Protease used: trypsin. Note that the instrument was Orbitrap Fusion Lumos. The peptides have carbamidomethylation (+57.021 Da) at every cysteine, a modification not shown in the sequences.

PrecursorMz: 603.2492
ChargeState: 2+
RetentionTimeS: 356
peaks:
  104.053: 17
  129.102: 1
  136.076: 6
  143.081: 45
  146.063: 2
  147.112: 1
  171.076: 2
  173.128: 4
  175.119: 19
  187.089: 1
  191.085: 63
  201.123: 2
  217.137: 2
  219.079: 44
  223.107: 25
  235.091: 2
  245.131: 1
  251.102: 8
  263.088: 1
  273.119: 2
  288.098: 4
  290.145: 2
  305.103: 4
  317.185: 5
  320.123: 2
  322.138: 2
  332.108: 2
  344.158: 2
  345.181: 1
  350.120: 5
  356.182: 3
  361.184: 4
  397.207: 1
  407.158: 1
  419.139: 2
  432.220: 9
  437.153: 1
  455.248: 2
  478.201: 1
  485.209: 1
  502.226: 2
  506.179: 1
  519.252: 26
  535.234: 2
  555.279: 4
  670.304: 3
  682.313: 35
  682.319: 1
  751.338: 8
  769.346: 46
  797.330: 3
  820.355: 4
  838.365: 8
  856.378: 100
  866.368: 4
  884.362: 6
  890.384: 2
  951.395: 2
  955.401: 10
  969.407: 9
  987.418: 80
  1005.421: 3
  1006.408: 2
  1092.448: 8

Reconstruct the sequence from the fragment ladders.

A precursor at m/z 603.2492 with charge 2+ means a neutral mass of 1204.484 Da.

y series, C-terminal end first, starting from the mass of water plus a proton (19.018):
y1 175.119: +156.101 = R
y2 290.145: +115.026 = D
y3 361.184: +71.039 = A
y4 432.220: +71.036 = A
y5 519.252: +87.032 = S
y6 682.313: +163.061 = Y
y7 769.346: +87.033 = S
y8 856.378: +87.032 = S
y9 987.418: +131.040 = M
From the final y ion to the whole peptide (MH+): 218.07 = a gap, perhaps A + M(+15.99), or M + S

b ladder from the N-terminus, baseline proton = 1.007:
b2 219.079: +218.072 = a gap, perhaps A + M(+15.99), or M + S
b3 350.120: +131.041 = M
b4 437.153: +87.033 = S

So far the sequence reads <218.072>MSSYSAADR, with masses in place of the unread parts.

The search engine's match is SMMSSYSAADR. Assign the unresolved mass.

The gap of 218.072 is SM, calculated 218.073.
Whole peptide: calculated 1204.485 Da, measured 1204.484.

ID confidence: confident, 99%
Fragment annotation:
- 856.378: y8
- 987.418: y9
- 191.085: a2
- 769.346: y7
- 143.081: int(AA)
- 219.079: b2
- 682.313: y6
- 519.252: y5
- 223.107: int(SY-CO)
- 175.119: y1
- 104.053: imm. M
- 432.220: y4
- 969.407: y9-H2O
- 838.365: y8-H2O
- 751.338: y7-H2O
- 251.102: int(SY)
- 136.076: imm. Y
- 350.120: b3
- 361.184: y3
- 290.145: y2
- 344.158: y3-NH3
- 502.226: y5-NH3
- 332.108: b3-H2O
- 419.139: b4-H2O
- 273.119: y2-NH3
- 322.138: int(YSA)
- 437.153: b4
- 263.088: int(MM)
- 485.209: y9-H2O²⁺